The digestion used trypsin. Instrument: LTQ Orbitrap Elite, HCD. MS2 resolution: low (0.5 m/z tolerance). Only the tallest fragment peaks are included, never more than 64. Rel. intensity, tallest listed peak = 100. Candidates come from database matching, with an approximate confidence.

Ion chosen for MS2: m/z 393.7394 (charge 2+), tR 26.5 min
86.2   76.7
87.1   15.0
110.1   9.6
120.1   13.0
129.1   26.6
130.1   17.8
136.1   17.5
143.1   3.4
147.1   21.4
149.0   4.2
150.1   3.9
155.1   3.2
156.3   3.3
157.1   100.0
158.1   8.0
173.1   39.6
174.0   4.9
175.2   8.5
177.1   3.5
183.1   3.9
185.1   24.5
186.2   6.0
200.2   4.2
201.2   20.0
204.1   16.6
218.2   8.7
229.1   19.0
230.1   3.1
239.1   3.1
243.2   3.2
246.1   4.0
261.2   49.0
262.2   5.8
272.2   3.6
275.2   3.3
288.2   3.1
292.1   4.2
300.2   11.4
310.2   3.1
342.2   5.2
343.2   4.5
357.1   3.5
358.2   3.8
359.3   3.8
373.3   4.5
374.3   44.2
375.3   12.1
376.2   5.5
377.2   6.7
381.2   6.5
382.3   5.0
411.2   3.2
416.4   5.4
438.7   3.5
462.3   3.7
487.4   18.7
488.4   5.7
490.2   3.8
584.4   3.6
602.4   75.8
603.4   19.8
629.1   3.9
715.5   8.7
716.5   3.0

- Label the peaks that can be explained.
  147.1 = y1 +K, 204.1 = y2 +G, 261.2 = y3 +G, 374.3 = y4 +L, 487.4 = y5 +I, 602.4 = y6 +D, 715.5 = y7 +L, 358.2 = y7++, 185.1 = b2 +AL, 300.2 = b3 +D, 129.1 = y1-H2O, 243.2 = y3-H2O, 584.4 = y6-H2O, 157.1 = a2, 272.2 = a3, 86.2 = immonium L/I, 375.3 = y4 isotope, 488.4 = y5 isotope, 603.4 = y6 isotope, 716.5 = y7 isotope

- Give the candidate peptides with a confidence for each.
    ALDILGGK (0.99)

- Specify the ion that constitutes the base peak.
  m/z 157.1 = a2; the first 2 residues (AL), charge 1+, minus CO.

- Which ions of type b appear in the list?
  b2 and b3.